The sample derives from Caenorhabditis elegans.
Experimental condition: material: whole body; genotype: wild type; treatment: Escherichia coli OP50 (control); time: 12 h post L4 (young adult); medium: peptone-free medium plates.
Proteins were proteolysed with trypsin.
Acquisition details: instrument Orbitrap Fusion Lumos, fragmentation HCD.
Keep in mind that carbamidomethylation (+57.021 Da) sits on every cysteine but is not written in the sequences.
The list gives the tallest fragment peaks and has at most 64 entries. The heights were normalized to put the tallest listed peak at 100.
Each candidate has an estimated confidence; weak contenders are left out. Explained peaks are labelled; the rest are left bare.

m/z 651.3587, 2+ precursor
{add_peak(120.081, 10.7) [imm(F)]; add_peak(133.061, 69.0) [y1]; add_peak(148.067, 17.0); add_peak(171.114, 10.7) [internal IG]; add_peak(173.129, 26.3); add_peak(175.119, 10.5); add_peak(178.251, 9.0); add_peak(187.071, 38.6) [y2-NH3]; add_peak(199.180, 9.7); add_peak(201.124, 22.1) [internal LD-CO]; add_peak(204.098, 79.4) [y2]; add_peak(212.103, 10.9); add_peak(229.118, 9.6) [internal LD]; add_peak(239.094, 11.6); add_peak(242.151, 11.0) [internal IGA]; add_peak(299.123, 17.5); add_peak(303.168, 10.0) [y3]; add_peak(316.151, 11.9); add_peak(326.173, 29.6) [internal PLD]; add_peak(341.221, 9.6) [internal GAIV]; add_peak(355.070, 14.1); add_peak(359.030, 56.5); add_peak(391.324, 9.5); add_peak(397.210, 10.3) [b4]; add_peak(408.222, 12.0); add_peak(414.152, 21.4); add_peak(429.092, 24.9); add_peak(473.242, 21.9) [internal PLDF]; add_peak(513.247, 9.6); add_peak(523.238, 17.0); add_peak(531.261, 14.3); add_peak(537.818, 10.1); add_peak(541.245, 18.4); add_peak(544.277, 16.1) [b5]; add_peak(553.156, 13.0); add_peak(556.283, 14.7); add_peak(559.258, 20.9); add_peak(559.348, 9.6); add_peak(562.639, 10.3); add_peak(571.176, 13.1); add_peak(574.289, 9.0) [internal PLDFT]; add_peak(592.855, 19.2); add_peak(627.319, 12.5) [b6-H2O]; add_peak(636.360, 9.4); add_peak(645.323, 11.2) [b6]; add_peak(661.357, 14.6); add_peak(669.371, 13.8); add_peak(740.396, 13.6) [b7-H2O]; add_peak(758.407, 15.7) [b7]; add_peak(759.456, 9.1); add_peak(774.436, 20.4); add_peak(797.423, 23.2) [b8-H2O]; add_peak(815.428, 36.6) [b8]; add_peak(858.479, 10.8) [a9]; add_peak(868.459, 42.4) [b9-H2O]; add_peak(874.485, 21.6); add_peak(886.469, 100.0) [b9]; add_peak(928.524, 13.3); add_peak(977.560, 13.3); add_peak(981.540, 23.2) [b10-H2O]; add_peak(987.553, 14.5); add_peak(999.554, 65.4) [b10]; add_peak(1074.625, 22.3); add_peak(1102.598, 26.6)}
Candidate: APLDFTIGAIVAN (0.99)
Molecular formula: C60H96N14O18
Theoretical neutral mass: 1300.7027 Da
Precursor mass error: +0.1 ppm
Explained intensity: 54%
Bonds covered: 9 of 12
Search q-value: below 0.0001
Protein match: AD domain-containing protein (CELE_M142.5, A0A486WUL5)
Species: Caenorhabditis elegans